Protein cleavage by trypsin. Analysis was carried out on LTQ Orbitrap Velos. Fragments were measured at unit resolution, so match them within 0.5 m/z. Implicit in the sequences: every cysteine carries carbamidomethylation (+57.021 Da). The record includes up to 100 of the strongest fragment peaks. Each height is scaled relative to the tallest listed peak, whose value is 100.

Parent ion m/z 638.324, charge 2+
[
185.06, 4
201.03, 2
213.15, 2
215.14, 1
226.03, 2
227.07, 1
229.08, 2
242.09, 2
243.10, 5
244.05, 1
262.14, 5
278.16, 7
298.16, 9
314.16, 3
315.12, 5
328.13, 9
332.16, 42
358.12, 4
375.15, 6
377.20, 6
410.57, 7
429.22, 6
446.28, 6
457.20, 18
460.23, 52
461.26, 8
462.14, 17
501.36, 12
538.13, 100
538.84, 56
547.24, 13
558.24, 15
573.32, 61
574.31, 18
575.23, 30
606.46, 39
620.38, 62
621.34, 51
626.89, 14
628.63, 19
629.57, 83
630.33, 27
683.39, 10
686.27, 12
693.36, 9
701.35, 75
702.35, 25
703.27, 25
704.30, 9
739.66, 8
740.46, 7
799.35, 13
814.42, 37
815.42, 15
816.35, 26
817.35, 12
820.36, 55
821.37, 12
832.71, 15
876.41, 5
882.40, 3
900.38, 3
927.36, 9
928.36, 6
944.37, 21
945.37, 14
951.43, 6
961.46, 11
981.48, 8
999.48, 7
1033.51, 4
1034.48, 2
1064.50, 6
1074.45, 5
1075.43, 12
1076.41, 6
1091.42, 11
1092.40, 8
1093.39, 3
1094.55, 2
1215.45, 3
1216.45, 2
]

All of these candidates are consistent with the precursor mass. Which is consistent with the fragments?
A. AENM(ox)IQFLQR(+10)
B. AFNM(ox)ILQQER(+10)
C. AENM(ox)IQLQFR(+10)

(C)
b and y ions that find a matching peak: 13 for A, 4 for B and 17 for C.

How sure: 99%
Explained peaks: 538.13 is y8++, 629.57 is prec-H2O++, 701.35 is y5, 573.32 is y4, 460.23 is y3, 332.16 is y2, 814.42 is y6, 575.23 is b5, 816.35 is b7, 702.35 is y5 M+1, 944.37 is b8, 574.31 is y4 M+1, 462.14 is b4, 815.42 is y6 M+1, 558.24 is b5-NH3, 945.37 is b8 M+1, 799.35 is b7-NH3, 547.24 is a5, 817.35 is b7 M+1, 1075.43 is y8, 686.27 is b6-NH3, 1091.42 is b9, 961.46 is y7, 683.39 is y5-H2O, 927.36 is b8-NH3, 298.16 is b3-NH3, 461.26 is y3 M+1, 1092.40 is b9 M+1, 928.36 is b8-NH3 M+1, 1076.41 is y8 M+1, 1074.45 is b9-NH3, 185.06 is y1, 314.16 is y2-H2O, 201.03 is b2